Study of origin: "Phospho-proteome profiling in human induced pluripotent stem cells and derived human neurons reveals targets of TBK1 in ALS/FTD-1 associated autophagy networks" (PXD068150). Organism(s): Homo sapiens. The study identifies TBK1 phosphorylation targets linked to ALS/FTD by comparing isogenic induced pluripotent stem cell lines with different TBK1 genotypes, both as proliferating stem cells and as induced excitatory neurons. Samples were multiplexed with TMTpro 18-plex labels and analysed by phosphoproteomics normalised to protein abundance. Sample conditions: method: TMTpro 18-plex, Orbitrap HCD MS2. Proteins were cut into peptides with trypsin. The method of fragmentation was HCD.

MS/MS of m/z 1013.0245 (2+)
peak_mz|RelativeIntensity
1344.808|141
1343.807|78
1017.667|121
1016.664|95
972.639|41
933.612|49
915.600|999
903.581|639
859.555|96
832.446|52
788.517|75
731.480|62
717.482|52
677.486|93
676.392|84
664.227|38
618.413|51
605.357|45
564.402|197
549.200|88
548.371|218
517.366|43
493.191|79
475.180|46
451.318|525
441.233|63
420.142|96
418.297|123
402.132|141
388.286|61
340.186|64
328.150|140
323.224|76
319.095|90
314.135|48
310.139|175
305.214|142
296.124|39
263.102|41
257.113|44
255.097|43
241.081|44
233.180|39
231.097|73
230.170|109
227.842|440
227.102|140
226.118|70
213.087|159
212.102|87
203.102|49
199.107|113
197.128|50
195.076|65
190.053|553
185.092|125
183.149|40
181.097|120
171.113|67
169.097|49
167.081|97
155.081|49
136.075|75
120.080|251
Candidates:
  (ac)-M(ox)ETFDPTELPELLK(tmtpro) - 99%
Elemental formula: C85[13C]7H146N16[15N]2O30S | Monoisotopic mass: 2024.0349 Da | Error: -0.2 ppm | Matched intensity: 47% | From protein: DNA primase small subunit (PRIM1, P49642) | Taxon: Homo sapiens
Fragment matches:
imm(F)	120.080
b(1)	190.053
b(2)-CH4SO	255.097
int. DPT-H2O	296.124
intact tag	305.214
int. PTE-H2O	310.139
int. DPT	314.135
b(2)	319.095
int. PTE	328.150
int. ELP	340.186
b(3)-H2O	402.132
b(3)	420.142
int. PTEL	441.233
y(1)	451.318
int. ETFD	493.191
b(4)-H2O	549.200
y(2)	564.402
b(5)-H2O	664.227
y(3)	677.486
y(4)-H2O	788.517
y(5)	903.581
y(6)	1016.664
y(6) isotope	1017.667
y(9)	1343.807